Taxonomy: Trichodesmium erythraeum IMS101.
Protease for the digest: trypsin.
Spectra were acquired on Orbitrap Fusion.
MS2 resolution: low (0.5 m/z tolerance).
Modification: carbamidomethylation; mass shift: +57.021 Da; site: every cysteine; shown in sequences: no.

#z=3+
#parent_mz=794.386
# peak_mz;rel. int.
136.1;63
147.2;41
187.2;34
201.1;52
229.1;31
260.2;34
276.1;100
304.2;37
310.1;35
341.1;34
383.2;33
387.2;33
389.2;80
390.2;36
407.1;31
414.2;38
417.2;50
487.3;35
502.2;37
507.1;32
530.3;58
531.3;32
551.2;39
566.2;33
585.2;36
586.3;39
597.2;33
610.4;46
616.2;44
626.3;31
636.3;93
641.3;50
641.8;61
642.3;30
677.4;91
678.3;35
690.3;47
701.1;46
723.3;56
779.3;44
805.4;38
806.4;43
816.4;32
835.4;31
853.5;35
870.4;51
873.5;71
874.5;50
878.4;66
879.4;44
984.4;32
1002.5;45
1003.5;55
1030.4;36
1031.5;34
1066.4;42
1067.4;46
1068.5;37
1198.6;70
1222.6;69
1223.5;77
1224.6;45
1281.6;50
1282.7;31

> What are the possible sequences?
  KVDHYCLGGYGEEGSLENIIK 99%

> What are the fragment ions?
* 136.1 = imm(Y)
* 147.2 = y1
* 260.2 = y2
* 487.3 = y4
* 566.2 = y10^2+
* 597.2 = b10^2+
* 616.2 = y5
* 690.3 = b12^2+
* 816.4 = y7
* 870.4 = y16^2+
* 873.5 = y8
* 874.5 = y8 iso1
* 1002.5 = y9
* 1030.4 = b9

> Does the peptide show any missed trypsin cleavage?
n = 1; after K1.

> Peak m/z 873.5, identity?
m/z 873.5 represents y8, namely the last 8 residues (GSLENIIK), charge 1+.

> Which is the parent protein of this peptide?
FeMo cofactor biosynthesis protein NifB (Tery_4133, Q10X83), residues 416 to 436; number of other genes with the same peptide: 1.

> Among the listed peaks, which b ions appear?
b9, b10 and b12.